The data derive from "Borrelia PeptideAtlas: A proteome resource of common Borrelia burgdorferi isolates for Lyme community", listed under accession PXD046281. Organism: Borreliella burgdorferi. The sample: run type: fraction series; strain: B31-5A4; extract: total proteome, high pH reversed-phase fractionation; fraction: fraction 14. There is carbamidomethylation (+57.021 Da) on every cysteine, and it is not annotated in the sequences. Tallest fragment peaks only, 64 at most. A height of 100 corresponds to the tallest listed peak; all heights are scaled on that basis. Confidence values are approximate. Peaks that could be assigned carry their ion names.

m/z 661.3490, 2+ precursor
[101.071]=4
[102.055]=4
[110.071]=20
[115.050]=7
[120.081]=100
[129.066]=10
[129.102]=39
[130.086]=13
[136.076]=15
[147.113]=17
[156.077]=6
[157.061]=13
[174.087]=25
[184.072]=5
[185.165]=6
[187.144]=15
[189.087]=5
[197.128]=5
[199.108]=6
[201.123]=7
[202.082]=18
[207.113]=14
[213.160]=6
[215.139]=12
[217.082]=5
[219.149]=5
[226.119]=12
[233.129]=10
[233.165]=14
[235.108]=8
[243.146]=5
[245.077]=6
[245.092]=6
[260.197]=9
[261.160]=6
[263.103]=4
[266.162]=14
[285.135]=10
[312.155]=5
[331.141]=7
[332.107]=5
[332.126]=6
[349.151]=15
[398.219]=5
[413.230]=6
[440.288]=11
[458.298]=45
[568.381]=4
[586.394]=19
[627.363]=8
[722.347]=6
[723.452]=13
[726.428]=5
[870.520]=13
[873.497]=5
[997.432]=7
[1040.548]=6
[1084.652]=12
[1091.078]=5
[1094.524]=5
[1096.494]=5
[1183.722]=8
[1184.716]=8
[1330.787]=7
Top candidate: not identified